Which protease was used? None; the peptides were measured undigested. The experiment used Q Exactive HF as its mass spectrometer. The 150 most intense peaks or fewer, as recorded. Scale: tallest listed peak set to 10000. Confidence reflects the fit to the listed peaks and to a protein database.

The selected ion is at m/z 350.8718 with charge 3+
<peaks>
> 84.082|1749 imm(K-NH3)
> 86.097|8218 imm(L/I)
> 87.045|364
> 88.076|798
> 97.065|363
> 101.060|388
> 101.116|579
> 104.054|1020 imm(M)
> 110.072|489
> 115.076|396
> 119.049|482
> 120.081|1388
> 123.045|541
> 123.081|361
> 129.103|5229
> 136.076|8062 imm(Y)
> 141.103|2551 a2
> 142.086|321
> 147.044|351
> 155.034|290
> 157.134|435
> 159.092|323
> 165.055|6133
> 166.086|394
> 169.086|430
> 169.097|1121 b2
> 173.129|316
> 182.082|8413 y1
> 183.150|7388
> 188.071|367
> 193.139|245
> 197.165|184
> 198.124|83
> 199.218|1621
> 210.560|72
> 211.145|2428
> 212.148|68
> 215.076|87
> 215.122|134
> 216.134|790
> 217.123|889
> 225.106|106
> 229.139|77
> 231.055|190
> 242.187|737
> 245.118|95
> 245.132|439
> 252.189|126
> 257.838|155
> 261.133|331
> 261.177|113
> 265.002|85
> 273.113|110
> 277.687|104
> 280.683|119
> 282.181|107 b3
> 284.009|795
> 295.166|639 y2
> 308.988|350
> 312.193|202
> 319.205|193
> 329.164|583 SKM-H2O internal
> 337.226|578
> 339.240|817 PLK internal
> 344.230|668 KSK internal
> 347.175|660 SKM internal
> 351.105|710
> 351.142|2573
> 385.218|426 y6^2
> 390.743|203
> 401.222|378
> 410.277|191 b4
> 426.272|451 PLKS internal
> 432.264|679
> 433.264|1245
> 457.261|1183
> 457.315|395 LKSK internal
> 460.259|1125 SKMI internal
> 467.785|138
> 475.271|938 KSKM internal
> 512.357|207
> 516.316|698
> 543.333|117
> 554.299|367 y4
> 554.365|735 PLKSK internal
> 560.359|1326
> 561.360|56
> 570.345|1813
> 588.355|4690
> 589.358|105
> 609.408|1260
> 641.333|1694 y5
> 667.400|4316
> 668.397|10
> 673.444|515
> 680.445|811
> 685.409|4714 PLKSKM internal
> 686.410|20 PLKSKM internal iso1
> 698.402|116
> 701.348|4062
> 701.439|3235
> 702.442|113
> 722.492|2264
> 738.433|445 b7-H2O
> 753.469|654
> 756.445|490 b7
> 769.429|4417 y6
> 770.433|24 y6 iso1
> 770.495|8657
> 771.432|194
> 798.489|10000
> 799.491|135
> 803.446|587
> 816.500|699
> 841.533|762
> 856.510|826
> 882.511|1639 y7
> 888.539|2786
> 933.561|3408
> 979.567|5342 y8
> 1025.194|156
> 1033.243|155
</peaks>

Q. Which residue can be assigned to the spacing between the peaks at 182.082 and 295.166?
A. Here the gap is 113.084, a match for leucine or isoleucine (L/I) with its residue mass of 113.084.

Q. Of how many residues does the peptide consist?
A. Residue count: 9.

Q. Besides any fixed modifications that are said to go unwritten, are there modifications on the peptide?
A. No, nothing to report.

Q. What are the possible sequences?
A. APLKSKMIY, probability 99%